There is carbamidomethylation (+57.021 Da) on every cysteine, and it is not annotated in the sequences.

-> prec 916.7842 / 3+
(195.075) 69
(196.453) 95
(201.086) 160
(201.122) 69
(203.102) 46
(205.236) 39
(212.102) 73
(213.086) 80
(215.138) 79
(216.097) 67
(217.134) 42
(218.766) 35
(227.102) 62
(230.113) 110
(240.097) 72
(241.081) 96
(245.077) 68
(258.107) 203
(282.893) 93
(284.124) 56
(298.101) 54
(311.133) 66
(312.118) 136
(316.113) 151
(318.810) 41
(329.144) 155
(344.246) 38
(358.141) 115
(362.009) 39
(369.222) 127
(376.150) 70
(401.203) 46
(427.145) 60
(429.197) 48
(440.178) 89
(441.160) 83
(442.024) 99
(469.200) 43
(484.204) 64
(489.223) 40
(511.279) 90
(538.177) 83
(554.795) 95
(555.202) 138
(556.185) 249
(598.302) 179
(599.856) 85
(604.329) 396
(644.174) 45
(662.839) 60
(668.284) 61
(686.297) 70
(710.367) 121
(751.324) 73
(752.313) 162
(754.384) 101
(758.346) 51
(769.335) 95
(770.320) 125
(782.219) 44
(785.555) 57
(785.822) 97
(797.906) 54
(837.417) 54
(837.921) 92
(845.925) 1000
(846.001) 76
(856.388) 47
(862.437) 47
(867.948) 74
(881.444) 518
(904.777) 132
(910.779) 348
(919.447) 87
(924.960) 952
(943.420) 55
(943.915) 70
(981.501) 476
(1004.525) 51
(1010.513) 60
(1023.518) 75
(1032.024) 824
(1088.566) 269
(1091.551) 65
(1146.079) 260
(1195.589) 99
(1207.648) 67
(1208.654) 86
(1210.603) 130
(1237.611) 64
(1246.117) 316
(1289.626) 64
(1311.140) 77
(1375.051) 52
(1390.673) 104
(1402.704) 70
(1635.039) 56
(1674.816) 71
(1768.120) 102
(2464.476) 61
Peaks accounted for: 369.222 y3; 511.279 y9^2; 554.795 y10^2; 1207.648 y11; 604.329 y11^2; 710.367 y13^2; 845.925 y16^2; 881.444 y17^2; 924.960 y18^2; 981.501 y19^2; 1032.024 y20^2; 1088.566 y21^2; 1146.079 y22^2; 1210.603 y23^2; 1246.117 y24^2; 258.107 b2; 329.144 b3; 686.297 b6; 1004.525 y9-NH3; 1091.551 y10-NH3; 1402.704 y13-NH3; 837.417 y16-NH3^2; 1023.518 y20-NH3^2; 1237.611 y24-NH3^2; 240.097 b2-H2O; 241.081 b2-NH3; 311.133 b3-H2O; 312.118 b3-NH3; 440.178 b4-H2O; 441.160 b4-NH3; 555.202 b5-H2O; 556.185 b5-NH3; 668.284 b6-H2O; 769.335 b7-H2O; 770.320 b7-NH3; 230.113 a2; 910.779 prec-H2O^3; 201.086 internal EA; 201.122 internal LS; 213.086 internal PD; 215.138 internal LT; 216.097 internal QS; 245.077 internal ED; 298.101 internal AED-H2O; 316.113 internal AED; 429.197 internal AEDL; 484.204 internal PSSPD; 837.921 y16-NH3^2 13C; 1208.654 y11 13C
Candidates, best first:
#1 QEAEDLTLSAPSSPDVSPQSSPRPPR (confidence 0.99)
Backbone bonds with an ion: 14 of 25 | Protein match: Ubiquitin carboxyl-terminal hydrolase 24 (usp24, A0A671UTA1) | Neutral mass: 2747.331 Da | Stretches of unproven order: Q1-E2, P11-S13, P14-D15, P18-R23, P24-R26

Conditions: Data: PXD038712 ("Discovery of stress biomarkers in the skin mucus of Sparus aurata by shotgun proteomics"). In terms of species, the sample is from Sparus aurata. Sample details: material: skin mucus; treatment: repeated net-handling. Digestion was done with trypsin. Acquisition instrument: Q Exactive.